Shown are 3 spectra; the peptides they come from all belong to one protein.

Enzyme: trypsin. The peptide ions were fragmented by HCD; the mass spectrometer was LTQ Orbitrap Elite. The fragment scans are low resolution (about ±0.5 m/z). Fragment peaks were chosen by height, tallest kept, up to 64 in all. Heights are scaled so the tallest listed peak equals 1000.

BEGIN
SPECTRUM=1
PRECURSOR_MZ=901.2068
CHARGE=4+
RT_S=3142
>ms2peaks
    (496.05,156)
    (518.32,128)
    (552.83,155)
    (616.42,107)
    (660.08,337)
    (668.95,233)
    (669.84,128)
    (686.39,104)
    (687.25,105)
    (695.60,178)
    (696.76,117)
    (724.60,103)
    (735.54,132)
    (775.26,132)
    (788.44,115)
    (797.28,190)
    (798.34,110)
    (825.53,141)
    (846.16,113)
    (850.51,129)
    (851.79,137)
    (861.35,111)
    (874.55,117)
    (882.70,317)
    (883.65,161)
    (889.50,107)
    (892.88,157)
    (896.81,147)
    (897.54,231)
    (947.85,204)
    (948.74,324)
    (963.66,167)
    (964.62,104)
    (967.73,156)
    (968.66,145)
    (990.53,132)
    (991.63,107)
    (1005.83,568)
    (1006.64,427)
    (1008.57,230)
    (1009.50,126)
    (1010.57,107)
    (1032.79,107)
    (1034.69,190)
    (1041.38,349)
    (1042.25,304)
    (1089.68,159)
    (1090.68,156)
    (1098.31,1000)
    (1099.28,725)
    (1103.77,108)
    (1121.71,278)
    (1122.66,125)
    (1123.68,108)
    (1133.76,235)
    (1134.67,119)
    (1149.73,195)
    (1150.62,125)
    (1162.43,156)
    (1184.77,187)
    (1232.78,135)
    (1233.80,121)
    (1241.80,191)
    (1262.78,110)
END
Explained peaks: {"y6": 735.54, "y7 +D": 850.51, "y8 +I": 963.66, "y9 +A": 1034.69, "y10 +D": 1149.73, "y11 +I": 1262.78, "y13++ +NA": 724.60, "y15++ +SD": 825.53, "y16++ +N": 882.70, "y18++ +DM": 1005.83, "y19++ +A": 1041.38, "y20++ +N": 1098.31, "y21++ +A": 1133.76, "b4": 518.32, "b9": 1008.57, "b10 +I": 1121.71, "b12++ +NT": 668.95, "b8-H2O": 889.50, "p-H2O++++": 896.81, "y8 isotope": 964.62, "b9 isotope": 1009.50, "b10 isotope": 1122.66, "y10 isotope": 1150.62}
Sequence: KYLLNSSTTINTANADMNSDNAIDAIDYALLKK
Confidence: 99%

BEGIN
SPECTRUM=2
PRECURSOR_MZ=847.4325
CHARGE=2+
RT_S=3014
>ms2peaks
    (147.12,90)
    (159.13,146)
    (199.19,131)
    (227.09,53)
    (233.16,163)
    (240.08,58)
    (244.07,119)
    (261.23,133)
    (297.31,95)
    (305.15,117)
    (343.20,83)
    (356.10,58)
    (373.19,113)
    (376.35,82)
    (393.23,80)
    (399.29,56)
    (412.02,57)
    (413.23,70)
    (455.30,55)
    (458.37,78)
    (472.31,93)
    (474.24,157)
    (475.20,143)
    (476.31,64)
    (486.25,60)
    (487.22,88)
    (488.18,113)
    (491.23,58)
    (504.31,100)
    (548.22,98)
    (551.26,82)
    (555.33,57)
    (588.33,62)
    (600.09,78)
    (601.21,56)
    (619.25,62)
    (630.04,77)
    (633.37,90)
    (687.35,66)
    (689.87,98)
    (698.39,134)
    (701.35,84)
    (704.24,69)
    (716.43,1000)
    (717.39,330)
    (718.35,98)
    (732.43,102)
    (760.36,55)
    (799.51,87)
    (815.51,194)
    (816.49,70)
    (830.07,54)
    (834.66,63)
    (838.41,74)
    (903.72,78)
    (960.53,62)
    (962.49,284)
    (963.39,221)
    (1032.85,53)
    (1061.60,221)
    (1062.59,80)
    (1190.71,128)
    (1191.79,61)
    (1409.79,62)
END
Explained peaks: {"y1 +K": 147.12, "y3 +TG": 305.15, "y4 +W": 491.23, "y5 +G": 548.22, "y6 +A": 619.25, "y7 +P": 716.43, "y8 +V": 815.51, "y9 +F": 962.49, "y10 +V": 1061.60, "y11 +E": 1190.71, "b2 +FL": 261.23, "b3 +D": 376.35, "b4 +Q": 504.31, "b5 +E": 633.37, "b6 +V": 732.43, "y4-NH3": 474.24, "y7-H2O": 698.39, "y8-H2O++": 399.29, "b4-H2O": 486.25, "b4-NH3": 487.22, "b8-H2O": 960.53, "a2": 233.16, "p-H2O++": 838.41, "imm W": 159.13, "y7 isotope": 717.39, "y8 isotope": 816.49, "y9 isotope": 963.39, "y10 isotope": 1062.59, "y11 isotope": 1191.79}
Sequence: FLDQEVFVPAGWTGK
Confidence: 99%

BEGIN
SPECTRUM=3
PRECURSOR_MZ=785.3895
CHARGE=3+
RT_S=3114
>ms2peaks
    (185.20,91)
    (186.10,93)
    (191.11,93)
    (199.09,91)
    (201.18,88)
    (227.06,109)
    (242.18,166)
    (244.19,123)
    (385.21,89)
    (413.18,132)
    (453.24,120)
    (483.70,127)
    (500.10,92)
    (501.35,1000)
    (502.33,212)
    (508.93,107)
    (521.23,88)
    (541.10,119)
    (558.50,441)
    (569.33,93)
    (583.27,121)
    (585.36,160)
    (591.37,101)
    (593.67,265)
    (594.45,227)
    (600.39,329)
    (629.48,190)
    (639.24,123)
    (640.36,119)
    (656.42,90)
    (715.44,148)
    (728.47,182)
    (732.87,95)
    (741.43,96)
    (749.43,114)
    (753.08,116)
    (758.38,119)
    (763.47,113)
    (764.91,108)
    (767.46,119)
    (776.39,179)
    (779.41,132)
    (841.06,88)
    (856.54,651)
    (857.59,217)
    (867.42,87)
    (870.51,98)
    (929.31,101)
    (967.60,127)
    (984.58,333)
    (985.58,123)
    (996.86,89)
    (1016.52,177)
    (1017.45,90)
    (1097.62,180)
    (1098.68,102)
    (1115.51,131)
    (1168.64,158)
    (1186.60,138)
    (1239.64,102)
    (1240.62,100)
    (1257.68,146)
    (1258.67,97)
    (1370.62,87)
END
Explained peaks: {"y4": 501.35, "y5 +V": 600.39, "y6 +Q": 728.47, "y8 +AG": 856.54, "y9 +Q": 984.58, "y10 +L": 1097.62, "y11 +A": 1168.64, "b2 +QD": 244.19, "b5 +PEW": 656.42, "b8 +QTM": 1016.52, "b9 +V": 1115.51, "b9++": 558.50, "b10 +A": 1186.60, "b11 +A": 1257.68, "b11++": 629.48, "b12 +L": 1370.62, "b4-NH3": 453.24, "b7-H2O": 867.42, "b14-H2O++": 776.39, "y7-H2O or b6-NH3": 767.46, "y12 or b11-H2O": 1239.64, "p-H2O+++": 779.41, "y4 isotope": 502.33, "y8 isotope": 857.59, "y9 isotope": 985.58, "b8 isotope": 1017.45, "y10 isotope": 1098.68, "b11 isotope": 1258.67}
Sequence: QDPEWQTMVAALQAGQVPTQR
Confidence: 99%

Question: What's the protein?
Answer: Endoglucanase F (celCCF, P37698, Ruminiclostridium cellulolyticum).

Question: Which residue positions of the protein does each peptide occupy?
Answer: FLDQEVFVPAGWTGK (579-593), QDPEWQTMVAALQAGQVPTQR (615-635), KYLLNSSTTINTANADMNSDNAIDAIDYALLKK (684-716).

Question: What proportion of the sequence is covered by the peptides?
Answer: In residues: 69 of 722, or 10%.